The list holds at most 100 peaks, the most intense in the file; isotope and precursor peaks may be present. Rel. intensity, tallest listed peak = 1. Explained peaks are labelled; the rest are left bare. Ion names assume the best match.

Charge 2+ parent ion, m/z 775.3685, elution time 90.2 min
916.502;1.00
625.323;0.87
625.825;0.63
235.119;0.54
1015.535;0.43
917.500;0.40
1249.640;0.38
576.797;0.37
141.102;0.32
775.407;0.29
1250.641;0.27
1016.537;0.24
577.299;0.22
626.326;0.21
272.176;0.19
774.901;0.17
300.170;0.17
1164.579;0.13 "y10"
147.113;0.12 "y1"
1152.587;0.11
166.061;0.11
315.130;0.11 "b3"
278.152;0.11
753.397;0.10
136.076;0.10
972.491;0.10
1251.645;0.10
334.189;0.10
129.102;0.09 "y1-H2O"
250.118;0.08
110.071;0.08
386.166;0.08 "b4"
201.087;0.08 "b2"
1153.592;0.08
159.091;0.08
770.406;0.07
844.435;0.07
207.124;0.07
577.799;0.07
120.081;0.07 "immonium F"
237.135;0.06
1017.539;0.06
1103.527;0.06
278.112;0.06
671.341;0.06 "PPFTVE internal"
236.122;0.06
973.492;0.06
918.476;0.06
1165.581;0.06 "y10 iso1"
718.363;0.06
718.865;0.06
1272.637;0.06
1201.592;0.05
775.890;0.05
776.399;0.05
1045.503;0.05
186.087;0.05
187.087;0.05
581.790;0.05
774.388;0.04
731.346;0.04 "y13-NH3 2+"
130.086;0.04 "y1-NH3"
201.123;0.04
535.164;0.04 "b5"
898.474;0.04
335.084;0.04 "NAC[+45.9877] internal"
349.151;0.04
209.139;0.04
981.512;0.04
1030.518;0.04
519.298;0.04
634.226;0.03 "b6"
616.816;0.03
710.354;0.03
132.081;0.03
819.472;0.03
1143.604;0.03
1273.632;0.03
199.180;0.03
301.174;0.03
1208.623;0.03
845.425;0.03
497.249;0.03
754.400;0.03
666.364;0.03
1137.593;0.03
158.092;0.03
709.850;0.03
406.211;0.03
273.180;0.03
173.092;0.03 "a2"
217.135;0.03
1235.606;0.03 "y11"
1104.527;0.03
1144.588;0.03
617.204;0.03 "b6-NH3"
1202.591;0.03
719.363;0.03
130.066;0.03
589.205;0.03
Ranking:
* AENAC[+45.9877]VPPFTVEVK (prob. 90%)
Error: -5.9 ppm | Intensity explained: 10%

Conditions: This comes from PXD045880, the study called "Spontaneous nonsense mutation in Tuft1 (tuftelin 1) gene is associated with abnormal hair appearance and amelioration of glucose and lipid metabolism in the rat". Source species: Rattus norvegicus. Recorded for this sample: strain: BXH6 recombinant inbred; material: liver; genotype: Tuft1 nonsense mutant. Digestion protease: trypsin. Which instrument and fragmentation? Orbitrap Exploris 480 and HCD.